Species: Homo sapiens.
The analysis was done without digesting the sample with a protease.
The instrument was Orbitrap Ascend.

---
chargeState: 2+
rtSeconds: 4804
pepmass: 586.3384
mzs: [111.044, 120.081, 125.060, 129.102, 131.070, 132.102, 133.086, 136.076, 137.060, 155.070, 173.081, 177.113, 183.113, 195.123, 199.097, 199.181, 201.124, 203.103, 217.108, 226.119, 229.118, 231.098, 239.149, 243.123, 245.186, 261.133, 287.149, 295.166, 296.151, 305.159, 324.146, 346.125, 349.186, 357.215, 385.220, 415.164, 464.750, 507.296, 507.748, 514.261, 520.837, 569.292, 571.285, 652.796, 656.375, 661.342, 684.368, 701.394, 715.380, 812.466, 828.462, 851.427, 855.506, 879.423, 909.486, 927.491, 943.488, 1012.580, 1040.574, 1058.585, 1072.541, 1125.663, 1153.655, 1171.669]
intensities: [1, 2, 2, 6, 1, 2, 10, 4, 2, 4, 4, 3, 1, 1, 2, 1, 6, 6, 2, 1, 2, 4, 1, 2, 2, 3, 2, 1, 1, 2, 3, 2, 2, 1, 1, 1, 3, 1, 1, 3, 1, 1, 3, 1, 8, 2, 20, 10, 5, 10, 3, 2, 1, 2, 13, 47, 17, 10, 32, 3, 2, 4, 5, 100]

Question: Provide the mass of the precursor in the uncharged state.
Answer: 1170.662 Da. Working: subtract the proton mass 1.00728 from the m/z, then multiply by 2.

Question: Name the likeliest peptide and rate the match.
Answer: REVEGLKDLL, 0.99

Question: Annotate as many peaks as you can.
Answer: 132.102 y_1, 245.186 y_2, 385.220 b_3, 514.261 b_4, 571.285 b_5, 684.368 b_6, 812.466 b_7, 927.491 b_8, 1040.574 b_9, 909.486 b_8-18, 656.375 a_6, 1012.580 a_9, 1171.669 precursor, 357.215 int(LKD)
Probable co-eluting peptide: TEDITRYYL, charge 2, m/z 587.29; its peaks: 231.098 b_2, 295.166 y_2, 346.125 b_3, 715.380 y_5, 828.462 y_6, 879.423 b_7, 943.488 y_7